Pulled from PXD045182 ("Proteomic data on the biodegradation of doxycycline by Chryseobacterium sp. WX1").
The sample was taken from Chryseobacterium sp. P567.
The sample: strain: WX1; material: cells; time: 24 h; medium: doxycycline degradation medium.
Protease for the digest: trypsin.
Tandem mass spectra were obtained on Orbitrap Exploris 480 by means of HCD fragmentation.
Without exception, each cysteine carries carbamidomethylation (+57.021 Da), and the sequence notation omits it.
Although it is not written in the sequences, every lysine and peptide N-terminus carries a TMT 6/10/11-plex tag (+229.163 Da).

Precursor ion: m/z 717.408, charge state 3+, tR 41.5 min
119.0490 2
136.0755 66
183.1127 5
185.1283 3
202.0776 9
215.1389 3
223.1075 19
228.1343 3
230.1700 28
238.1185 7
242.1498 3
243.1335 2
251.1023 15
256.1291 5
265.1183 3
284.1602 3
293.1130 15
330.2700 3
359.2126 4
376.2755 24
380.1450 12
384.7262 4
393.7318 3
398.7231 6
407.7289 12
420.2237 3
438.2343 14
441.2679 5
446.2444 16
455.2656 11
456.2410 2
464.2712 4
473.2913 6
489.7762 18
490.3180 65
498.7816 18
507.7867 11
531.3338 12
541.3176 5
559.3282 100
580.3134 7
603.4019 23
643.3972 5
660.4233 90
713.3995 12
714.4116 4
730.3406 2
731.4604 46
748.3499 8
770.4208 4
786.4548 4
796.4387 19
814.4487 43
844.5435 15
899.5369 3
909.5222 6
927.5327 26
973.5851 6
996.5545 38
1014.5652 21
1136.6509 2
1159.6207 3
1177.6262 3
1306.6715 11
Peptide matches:
  ESIPGTISYELAGLNK	0.80
  ETVPGTISYELAGLNK	0.20
Ions assigned, taking the likeliest candidate:
136.0755 → imm Y
185.1283 → int. LA
215.1389 → int. TI
223.1075 → int. SY-CO
228.1343 → int. LN
230.1700 → intact tag
238.1185 → int. PGT-H2O
242.1498 → int. LAG
243.1335 → int. EL
251.1023 → int. SY
256.1291 → int. PGT
265.1183 → int. YE-CO
293.1130 → int. YE
359.2126 → b1
376.2755 → y1
380.1450 → int. SYE
446.2444 → b2
456.2410 → int. PGTIS
473.2913 → y2-NH3
490.3180 → y2
531.3338 → a3
541.3176 → b3-H2O
559.3282 → b3
603.4019 → y3
643.3972 → y4-NH3
660.4233 → y4
713.3995 → b5
731.4604 → y5
786.4548 → a6
814.4487 → b6
844.5435 → y6
899.5369 → a7
909.5222 → b7-H2O
927.5327 → b7
973.5851 → y7
996.5545 → b8-H2O
1014.5652 → b8
1136.6509 → y8
1159.6207 → b9-H2O
1177.6262 → b9
1306.6715 → b10